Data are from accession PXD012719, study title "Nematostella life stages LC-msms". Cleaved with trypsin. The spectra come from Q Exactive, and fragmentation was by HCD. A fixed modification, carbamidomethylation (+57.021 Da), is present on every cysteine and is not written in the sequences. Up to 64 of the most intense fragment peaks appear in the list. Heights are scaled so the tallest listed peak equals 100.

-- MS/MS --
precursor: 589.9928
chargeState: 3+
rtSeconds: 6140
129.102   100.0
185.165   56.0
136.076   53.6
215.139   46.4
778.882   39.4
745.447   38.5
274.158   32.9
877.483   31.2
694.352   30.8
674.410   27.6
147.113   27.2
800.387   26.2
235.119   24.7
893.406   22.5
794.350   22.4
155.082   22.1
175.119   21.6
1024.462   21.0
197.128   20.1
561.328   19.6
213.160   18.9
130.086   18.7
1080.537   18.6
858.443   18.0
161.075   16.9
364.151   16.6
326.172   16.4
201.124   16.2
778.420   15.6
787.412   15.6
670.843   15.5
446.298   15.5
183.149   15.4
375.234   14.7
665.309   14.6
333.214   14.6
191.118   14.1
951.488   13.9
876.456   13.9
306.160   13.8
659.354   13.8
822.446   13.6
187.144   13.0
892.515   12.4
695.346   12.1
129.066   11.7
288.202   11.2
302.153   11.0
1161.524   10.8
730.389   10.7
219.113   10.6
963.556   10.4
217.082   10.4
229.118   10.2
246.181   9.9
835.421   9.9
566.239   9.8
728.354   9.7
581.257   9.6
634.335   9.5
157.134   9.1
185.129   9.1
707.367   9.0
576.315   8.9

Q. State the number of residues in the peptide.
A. It contains 16 residues.

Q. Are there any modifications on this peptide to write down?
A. None to report.

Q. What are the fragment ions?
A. 129.102 y1-H2O, 130.086 y1-NH3, 147.113 y1, 215.139 a2, 246.181 y2, 333.214 y3, 446.298 y4, 561.328 y5, 634.335 int PHTVQA, 659.354 b6-H2O, 674.410 y6, 745.447 y7, 787.412 b7-H2O, 858.443 b8-H2O, 876.456 b8, 892.515 y8, 963.556 y9

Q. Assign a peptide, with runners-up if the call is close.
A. EIPHTVQAFALDISVK - 0.99

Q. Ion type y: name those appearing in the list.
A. y1, y2, y3, y4, y5, y6, y7, y8 and y9.